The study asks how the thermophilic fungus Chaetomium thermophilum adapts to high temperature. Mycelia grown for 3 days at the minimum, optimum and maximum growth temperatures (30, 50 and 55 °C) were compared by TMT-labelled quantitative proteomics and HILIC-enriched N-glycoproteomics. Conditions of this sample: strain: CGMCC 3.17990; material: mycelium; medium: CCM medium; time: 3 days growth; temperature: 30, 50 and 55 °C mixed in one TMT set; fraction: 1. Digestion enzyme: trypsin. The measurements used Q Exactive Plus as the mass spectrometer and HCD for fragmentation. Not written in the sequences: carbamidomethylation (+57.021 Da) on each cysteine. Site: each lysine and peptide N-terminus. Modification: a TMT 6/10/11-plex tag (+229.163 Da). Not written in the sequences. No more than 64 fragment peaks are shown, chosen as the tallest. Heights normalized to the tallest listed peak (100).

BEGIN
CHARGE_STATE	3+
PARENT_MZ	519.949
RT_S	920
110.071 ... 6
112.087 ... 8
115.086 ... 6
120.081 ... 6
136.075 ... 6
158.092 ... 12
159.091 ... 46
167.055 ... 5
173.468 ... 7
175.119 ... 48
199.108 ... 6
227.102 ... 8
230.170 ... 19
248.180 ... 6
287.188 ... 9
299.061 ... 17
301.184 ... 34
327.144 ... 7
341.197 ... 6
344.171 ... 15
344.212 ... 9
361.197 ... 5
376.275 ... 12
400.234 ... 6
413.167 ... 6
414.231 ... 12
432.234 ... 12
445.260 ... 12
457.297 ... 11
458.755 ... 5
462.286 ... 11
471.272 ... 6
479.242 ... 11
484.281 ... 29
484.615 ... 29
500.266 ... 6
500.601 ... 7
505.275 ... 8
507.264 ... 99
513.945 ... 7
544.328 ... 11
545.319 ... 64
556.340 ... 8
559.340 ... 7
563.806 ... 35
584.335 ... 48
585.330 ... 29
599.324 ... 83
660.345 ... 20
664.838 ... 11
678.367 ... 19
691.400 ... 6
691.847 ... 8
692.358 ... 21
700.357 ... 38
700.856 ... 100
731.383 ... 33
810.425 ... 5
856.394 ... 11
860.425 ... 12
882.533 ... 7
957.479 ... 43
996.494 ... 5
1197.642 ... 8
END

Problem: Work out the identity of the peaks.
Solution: 175.119 y1 +R; 361.197 y2 +W; 432.234 y3 +A; 545.319 y4 +L; 660.345 y5 +D; 731.383 y6 +A; 860.425 y7 +E; 957.479 y8 +P; 479.242 y8++; 287.188 b1 +G; 344.212 b2 +G; 445.260 b3 +T; 301.184 b4++ +R; 414.231 b6++ +PE; 507.264 b8++ +AD; 563.806 b9++ +L; 1197.642 b10 +A; 599.324 b10++; 692.358 b11++ +W; 158.092 y1-NH3; 344.171 y2-NH3; 584.335 b4-NH3; 341.197 b5-NH3++; 810.425 b6-NH3; 996.494 b8-NH3; 513.945 prec-H2O+++; 199.108 internal PE-CO; 227.102 internal PE; 413.167 internal PEAD; 112.087 imm(R-NH3); 159.091 imm(W); 230.170 cleaved tag

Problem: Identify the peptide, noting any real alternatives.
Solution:
1) GGTRPEADLAWR	0.99

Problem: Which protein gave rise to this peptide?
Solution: Uncharacterized protein (CTHT_0070440, G0SHL3, Chaetomium thermophilum), residues 90 to 101.